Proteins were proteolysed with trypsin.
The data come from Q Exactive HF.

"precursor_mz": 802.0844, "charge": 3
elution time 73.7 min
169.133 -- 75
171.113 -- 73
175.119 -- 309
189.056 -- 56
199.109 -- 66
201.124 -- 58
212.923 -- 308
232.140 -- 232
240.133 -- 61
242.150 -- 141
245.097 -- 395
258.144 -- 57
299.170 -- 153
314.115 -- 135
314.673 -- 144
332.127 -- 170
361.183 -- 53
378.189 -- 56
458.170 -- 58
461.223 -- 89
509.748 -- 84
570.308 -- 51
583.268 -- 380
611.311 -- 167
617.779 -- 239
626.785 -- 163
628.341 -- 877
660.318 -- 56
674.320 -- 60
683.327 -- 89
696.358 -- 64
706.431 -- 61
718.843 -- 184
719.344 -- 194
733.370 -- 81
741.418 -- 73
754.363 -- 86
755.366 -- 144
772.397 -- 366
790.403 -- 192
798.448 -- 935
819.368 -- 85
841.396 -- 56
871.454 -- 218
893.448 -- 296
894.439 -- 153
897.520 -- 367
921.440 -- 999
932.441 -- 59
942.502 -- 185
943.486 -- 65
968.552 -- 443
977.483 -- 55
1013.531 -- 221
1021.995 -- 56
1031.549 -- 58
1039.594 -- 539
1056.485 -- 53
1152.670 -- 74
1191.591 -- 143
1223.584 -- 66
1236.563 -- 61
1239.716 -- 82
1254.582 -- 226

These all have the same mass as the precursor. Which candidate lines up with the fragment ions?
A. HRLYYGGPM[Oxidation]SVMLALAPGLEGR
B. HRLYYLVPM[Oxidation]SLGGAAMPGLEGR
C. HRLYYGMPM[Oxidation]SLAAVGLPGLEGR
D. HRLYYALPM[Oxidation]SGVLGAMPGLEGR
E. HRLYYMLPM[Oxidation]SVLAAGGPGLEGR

Best fit: C

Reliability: 0.99
Fragment assignments:
* 175.119 = y1
* 232.140 = y2
* 361.183 = y3
* 628.341 = y6
* 314.673 = y6++
* 741.418 = y7
* 798.448 = y8
* 897.520 = y9
* 968.552 = y10
* 1039.594 = y11
* 1152.670 = y12
* 1239.716 = y13
* 570.308 = b4
* 733.370 = b5
* 790.403 = b6
* 921.440 = b7
* 461.223 = b7++
* 509.748 = b8++
* 583.268 = b9++
* 626.785 = b10++
* 683.327 = b11++
* 718.843 = b12++
* 754.363 = b13++
* 611.311 = y6-NH3
* 772.397 = b6-H2O
* 617.779 = b10-H2O++
* 674.320 = b11-H2O++
* 1013.531 = b19-H2O++
* 893.448 = a7
* 171.113 = int(AV)
* 201.124 = int(SL)
* 242.150 = int(AAV)
* 245.097 = int(PM[Oxidation])
* 299.170 = int(AAVG)
* 314.115 = int(PM[Oxidation]S-H2O)
* 332.127 = int(PM[Oxidation]S)
* 719.344 = b12++ 13C